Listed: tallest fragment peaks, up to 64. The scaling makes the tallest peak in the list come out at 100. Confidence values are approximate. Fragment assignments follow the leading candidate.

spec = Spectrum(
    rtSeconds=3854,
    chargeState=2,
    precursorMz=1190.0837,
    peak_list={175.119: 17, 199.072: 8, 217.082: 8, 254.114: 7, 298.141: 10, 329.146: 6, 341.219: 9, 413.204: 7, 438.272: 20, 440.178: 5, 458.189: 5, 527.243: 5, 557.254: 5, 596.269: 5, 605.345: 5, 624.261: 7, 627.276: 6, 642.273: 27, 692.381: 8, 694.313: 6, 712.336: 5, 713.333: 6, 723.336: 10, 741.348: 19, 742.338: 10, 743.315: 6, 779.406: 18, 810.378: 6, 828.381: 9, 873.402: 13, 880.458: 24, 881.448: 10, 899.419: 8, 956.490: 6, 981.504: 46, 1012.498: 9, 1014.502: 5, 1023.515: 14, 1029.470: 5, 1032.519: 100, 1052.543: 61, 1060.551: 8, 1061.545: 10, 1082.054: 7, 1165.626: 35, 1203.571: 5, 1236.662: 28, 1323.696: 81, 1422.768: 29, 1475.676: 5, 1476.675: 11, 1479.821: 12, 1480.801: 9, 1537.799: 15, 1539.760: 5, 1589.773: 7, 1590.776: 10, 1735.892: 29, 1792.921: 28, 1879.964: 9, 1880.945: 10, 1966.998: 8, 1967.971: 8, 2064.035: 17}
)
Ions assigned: 175.12: y1, 605.35: y5, 692.38: y6, 779.41: y7, 880.46: y8, 981.50: y9, 1052.54: y10, 1165.63: y11, 1236.66: y12, 1323.70: y13, 1422.77: y14, 1537.80: y15, 1735.89: y17, 1792.92: y18, 2064.04: y21, 1032.52: y21++, 1082.05: y22++, 217.08: b2, 413.20: b4, 741.35: b8, 1023.52: y21-H2O++, 199.07: b2-H2O, 298.14: b3-H2O, 723.34: b8-H2O, 329.15: int PSSG
First choice: ESVPSSGPTN(+0.98)VSALATTSSSMLVR
P(correct): 99%
Other candidates: none
PTMs: deamidation on N10 | Formula: C98H167N27O39S | Calculated monoisotopic mass: 2378.1635 Da | Precursor error: -4.5 ppm | Bond coverage: 18 of 23 | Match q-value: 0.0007 | Measured neutral mass: 2378.153 Da

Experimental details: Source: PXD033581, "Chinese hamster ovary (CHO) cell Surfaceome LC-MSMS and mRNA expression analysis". This sample is of Cricetulus griseus origin. The study characterises the cell surface proteome (surfaceome) of Chinese hamster ovary (CHO) production cells by cell surface capture of N-glycoproteins, combined with mRNA expression data, to find growth and survival signaling receptors and ligands. It is a descriptive inventory without experimental groups. Sample details: strain: CHO cells; material: cells; extract: cell surface capture N-glycopeptides (biotin hydrazide, streptavidin, PNGaseF release). The proteins had been digested by trypsin. The peptides were measured on Q Exactive HF-X.